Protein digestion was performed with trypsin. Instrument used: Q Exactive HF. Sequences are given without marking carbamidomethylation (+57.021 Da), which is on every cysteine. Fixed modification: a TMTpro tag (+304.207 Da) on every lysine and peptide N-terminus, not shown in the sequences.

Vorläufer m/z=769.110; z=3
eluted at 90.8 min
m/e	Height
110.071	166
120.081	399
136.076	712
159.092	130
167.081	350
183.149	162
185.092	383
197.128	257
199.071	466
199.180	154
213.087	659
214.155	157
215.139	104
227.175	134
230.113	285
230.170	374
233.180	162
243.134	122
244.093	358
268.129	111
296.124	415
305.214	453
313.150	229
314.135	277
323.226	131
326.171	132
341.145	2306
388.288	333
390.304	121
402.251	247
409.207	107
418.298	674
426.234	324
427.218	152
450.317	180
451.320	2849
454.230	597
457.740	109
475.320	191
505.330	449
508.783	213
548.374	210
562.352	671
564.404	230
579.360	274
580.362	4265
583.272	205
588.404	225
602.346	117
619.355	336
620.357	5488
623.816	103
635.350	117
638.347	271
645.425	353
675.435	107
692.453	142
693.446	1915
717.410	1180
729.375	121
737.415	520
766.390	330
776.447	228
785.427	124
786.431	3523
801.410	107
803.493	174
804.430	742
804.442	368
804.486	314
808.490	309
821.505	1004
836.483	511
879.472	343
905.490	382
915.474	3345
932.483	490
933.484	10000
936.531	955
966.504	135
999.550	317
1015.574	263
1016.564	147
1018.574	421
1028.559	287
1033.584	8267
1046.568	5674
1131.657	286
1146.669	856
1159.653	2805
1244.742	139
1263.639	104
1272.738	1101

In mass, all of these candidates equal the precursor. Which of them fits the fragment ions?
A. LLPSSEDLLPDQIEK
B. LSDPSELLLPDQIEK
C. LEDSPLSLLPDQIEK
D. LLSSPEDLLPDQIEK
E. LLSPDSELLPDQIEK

(B)

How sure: 99%
Identified fragments:
m/z 167.081: internal PS-H2O
m/z 185.092: internal PS
m/z 199.180: internal LL-CO
m/z 213.087: internal DP
m/z 215.139: internal EL-CO
m/z 227.175: internal LL
m/z 243.134: internal EL
m/z 244.093: internal DQ
m/z 296.124: internal PSE-H2O
m/z 305.214: cleaved tag
m/z 314.135: internal PSE
m/z 326.171: internal LPD
m/z 341.145: internal PDQ
m/z 390.304: a1
m/z 402.251: y4-H2O++
m/z 418.298: b1
m/z 427.218: internal PSEL
m/z 451.320: y1
m/z 454.230: internal LPDQ
m/z 505.330: b2
m/z 508.783: y6-NH3++
m/z 562.352: y2-H2O
m/z 580.362: y2
m/z 583.272: internal PDQIE
m/z 602.346: b3-H2O
m/z 620.357: b3
m/z 675.435: y3-H2O
m/z 693.446: y3
m/z 717.410: b4
m/z 776.447: a5
m/z 786.431: b5-H2O
m/z 803.493: y4-H2O
m/z 804.442: b5
m/z 804.486: y4-NH3
m/z 821.505: y4
m/z 905.490: a6
m/z 915.474: b6-H2O
m/z 933.484: b6
m/z 936.531: y5
m/z 1015.574: y6-H2O
m/z 1016.564: y6-NH3
m/z 1018.574: a7
m/z 1028.559: b7-H2O
m/z 1033.584: y6
m/z 1046.568: b7
m/z 1131.657: a8
m/z 1146.669: y7
m/z 1159.653: b8
m/z 1244.742: a9
m/z 1272.738: b9